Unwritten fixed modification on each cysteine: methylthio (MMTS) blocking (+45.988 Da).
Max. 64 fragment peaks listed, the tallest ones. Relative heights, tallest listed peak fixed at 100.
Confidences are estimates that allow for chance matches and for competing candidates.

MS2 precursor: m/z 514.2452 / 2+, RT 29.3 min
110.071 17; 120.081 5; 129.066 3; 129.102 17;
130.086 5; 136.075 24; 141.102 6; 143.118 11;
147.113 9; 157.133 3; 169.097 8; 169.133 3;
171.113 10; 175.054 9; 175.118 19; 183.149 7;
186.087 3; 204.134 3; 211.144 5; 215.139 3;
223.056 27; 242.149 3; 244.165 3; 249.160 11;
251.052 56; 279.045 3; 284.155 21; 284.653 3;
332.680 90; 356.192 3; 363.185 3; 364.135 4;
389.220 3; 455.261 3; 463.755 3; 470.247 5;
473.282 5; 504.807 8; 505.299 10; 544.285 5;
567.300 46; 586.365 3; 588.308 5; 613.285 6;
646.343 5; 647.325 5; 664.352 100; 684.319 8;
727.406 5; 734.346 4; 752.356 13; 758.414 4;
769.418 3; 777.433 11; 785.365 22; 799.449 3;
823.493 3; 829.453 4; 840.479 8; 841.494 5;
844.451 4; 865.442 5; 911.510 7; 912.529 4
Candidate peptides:
- TCLPPGTHR | 99%
Molecular formula: C42H70N14O12S2; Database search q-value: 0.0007; Organism: Rattus norvegicus; Measured neutral mass: 1026.476 Da; Residues the ladder does not order: T1-C2, G6-H8
Ion assignments: {"immonium H": 110.071, "y1+": 175.118, "internal LP-CO": 183.149, "internal LP": 211.144, "a2+": 223.056, "b2+": 251.052, "y5++": 284.155, "y6++": 332.680, "b3+": 364.135, "y7++": 389.220, "y4+": 470.247, "y5+": 567.300, "y6-H2O+": 646.343, "y6-NH3+": 647.325, "y6+": 664.352, "y7+": 777.433}

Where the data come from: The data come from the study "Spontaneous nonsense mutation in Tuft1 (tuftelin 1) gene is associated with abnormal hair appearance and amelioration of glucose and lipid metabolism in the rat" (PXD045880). Organism(s): Rattus norvegicus. Recorded for this sample: strain: BXH6 recombinant inbred; material: liver; genotype: Tuft1 nonsense mutant. The proteins were cleaved with trypsin. Fragmentation: HCD; instrument: Orbitrap Exploris 480.